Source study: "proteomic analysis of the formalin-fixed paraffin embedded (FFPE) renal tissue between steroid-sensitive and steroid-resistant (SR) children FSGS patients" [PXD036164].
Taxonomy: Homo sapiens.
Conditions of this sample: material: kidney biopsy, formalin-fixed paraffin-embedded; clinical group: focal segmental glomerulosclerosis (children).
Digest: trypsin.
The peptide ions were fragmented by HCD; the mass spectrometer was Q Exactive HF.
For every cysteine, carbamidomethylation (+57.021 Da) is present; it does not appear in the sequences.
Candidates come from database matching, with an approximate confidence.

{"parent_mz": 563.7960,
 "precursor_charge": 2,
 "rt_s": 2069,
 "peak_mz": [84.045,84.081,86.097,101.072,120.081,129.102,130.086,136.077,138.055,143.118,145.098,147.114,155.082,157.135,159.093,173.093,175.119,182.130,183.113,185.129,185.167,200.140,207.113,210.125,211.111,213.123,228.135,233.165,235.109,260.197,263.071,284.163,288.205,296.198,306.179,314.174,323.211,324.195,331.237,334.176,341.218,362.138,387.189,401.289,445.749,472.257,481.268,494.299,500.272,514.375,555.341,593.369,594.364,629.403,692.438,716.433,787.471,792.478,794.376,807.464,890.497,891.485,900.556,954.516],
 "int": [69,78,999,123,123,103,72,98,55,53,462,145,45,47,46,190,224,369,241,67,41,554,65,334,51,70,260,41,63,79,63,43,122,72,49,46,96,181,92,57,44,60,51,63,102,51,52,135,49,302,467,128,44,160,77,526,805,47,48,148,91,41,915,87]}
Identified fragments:
- 175.119: y1+
- 288.205: y2+
- 401.289: y3+
- 514.375: y4+
- 629.403: y5+
- 155.082: b2-CH4SO+
- 86.097: immonium L/I
- 136.077: immonium Y
Putative IDs:
- AM(+15.99)DYDLLLR picked at isotope +1: 15%
- (+27.99)-AIAEELAPER: 10%
Precursor neutral mass: 1125.577 Da (M+1 peak)